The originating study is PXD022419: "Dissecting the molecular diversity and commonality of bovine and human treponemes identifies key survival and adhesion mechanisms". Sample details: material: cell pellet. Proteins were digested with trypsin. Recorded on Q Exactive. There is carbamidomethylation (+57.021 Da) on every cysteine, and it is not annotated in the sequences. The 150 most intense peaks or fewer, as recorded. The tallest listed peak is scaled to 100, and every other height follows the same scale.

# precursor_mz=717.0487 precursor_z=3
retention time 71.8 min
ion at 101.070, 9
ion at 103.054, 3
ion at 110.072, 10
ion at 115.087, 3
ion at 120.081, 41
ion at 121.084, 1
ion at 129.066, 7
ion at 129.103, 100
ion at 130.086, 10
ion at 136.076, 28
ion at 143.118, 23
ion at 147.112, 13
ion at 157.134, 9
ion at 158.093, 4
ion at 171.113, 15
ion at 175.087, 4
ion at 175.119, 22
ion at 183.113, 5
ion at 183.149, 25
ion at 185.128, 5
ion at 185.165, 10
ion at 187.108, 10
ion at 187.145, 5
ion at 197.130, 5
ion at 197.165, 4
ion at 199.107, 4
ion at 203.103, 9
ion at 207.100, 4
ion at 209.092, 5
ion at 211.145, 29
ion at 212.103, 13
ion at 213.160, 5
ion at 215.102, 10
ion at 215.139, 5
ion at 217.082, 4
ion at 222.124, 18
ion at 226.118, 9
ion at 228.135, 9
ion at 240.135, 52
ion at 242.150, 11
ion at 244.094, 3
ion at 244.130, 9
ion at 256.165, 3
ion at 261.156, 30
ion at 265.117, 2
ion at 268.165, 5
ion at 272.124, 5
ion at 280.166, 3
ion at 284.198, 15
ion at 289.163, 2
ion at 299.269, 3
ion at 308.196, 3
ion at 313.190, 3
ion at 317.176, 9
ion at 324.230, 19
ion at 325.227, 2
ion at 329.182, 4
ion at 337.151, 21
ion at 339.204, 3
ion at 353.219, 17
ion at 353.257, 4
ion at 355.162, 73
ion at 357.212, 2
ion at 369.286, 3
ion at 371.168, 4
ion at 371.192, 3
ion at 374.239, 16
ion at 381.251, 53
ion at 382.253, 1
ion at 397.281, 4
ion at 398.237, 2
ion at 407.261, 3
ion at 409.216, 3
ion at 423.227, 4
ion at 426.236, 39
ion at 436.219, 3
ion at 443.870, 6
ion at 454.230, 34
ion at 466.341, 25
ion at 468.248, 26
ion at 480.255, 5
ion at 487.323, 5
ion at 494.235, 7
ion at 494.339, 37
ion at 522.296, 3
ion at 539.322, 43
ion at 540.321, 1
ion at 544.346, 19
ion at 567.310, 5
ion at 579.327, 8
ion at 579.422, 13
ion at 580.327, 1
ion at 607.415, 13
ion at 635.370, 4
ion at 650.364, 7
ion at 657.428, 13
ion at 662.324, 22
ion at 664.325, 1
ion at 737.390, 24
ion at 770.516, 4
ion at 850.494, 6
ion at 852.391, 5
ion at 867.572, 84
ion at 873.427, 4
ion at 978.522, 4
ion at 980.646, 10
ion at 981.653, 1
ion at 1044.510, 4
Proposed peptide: VLTEAQTDEQALLSAVGTFR 90%
Calculated mass: 2148.1063 Da
Explained intensity: 11%
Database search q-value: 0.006
Neutral mass: 2148.124 Da
Stretches of unproven order: V1-L2, T3-L12, T18-F19
Explained peaks:
imm. F 120.081
y7 737.390
y1 175.119
a2 185.165
imm. Q 101.070
y6-NH3 2+ 317.176
y5 579.327
y6 650.364
y8 850.494
b2 213.160
y4 480.255
y3 423.227
y1-NH3 158.093
y5 iso1 580.327
imm. F iso1 121.084